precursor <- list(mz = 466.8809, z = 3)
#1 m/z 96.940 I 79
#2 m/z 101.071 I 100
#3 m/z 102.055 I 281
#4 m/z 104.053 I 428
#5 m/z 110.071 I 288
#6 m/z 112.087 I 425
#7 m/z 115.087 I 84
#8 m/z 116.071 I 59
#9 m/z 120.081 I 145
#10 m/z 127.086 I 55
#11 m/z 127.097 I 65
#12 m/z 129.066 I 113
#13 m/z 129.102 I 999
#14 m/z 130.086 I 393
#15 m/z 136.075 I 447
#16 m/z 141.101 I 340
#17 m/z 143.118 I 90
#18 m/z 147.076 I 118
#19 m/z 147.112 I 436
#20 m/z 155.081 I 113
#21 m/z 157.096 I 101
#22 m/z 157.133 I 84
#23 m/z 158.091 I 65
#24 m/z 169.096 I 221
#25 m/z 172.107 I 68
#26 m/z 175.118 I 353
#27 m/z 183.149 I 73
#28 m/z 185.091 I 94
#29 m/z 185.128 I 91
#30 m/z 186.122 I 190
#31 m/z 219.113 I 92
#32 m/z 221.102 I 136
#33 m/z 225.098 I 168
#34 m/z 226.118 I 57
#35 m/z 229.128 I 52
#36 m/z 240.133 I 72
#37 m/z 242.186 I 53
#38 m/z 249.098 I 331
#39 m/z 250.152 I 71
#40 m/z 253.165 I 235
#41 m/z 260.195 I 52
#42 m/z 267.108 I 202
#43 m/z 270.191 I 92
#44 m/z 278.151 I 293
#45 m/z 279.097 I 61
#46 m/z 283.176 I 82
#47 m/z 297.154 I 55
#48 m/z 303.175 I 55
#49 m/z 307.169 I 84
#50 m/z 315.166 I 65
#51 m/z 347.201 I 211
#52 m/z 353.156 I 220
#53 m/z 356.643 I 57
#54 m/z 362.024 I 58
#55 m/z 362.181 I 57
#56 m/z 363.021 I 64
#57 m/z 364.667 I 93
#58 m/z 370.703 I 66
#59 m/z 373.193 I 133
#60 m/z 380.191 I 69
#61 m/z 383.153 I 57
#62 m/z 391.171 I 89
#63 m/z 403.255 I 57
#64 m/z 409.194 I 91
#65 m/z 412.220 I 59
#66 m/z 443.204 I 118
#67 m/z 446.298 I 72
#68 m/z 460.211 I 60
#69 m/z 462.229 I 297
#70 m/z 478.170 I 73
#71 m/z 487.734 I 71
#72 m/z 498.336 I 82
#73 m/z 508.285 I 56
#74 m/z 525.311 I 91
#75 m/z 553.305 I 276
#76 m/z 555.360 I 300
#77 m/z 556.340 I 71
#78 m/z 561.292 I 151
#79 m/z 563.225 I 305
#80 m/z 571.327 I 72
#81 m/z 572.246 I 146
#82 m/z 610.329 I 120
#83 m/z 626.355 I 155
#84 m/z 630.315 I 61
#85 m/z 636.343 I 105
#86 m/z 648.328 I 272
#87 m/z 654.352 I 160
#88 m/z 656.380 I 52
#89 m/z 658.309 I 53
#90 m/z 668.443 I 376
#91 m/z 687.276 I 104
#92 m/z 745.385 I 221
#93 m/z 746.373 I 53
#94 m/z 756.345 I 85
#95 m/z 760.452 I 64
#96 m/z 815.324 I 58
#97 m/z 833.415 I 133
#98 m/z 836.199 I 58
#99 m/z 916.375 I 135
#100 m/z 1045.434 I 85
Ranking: {"APGKETGADYMMK": "99%"}
PTMs: none
Monoisotopic mass: 1397.6319 Da
Bonds covered: 11 of 12
Species: Nitrospira moscoviensis
Precursor neutral mass: 1397.621 Da
Residues whose order the peaks leave open: G7-A8
Peak annotations:
102.055: immonium E
104.053: immonium M
129.102: y1-H2O
130.086: y1-NH3
136.075: immonium Y
141.101: a2
147.112: y1
169.096: b2
226.118: b3
278.151: y2
283.176: internal-PGK
297.154: internal-GKE-H2O
315.166: internal-GKE
409.194: y3
443.204: y12(3+)
572.246: y4
687.276: y5
815.324: y7
916.375: y8
1045.434: y9
Apparently also in the isolation window: LRPGETPSVDTAR/3 at m/z 466.91, with y1 175.118, b2 270.191, y3 347.201, y4 462.229, b5 553.305, y5 561.292, y6 648.328, b6 654.352

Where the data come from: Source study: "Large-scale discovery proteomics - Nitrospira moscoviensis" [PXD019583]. The sample is from Nitrospira moscoviensis. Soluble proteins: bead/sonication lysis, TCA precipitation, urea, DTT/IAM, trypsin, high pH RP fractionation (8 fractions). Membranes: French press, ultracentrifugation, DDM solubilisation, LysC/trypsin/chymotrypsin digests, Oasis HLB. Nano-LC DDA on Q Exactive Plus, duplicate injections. The peptides come from proteins digested with trypsin.